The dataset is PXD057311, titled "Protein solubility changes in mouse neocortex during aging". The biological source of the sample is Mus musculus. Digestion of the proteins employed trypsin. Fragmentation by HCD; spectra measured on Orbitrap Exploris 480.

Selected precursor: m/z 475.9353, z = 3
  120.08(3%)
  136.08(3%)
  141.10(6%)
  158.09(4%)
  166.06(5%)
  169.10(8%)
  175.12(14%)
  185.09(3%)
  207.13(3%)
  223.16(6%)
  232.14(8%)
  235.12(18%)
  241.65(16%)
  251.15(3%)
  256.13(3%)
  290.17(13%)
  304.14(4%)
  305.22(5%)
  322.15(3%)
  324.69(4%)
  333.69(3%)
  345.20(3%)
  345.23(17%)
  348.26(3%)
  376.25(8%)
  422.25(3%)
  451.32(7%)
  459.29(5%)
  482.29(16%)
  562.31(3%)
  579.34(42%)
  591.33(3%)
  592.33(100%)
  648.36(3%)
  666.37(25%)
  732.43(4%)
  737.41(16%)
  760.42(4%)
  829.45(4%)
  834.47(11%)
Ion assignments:
y1+ 175.12
y2+ 232.14
y3+ 345.23
y4+ 482.29
y4++ 241.65
y5+ 579.34
y5++ 290.17
y6+ 666.37
y6++ 333.69
y7+ 737.41
y8+ 834.47
b1+ 376.25
b3+ 592.33
b5+ 760.42
y1-NH3+ 158.09
y5-NH3+ 562.31
y6-H2O+ 648.36
y6-H2O++ 324.69
b2-H2O+ 459.29
b6-H2O+ 829.45
a1+ 348.26
a5+ 732.43
internal PA-CO 141.10
internal PA 169.10
internal SP 185.09
internal PH-CO 207.13
internal HI-CO 223.16
internal PH 235.12
internal HI 251.15
internal PAS 256.13
internal SPH-H2O 304.14
internal SPH 322.15
cleaved tag 305.22
Call: (+304.21)-ATDPASPHIGR (99%)
PTMs: a TMTpro tag on the N-terminus
Chemical formula: C55[13C]7H101N17[15N]2O19
Intensity explained: 94%
Bond coverage: 9 of 10
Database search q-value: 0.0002
Protein match: Supervillin (Svil, Q8K4L3)
Position in protein: 45-55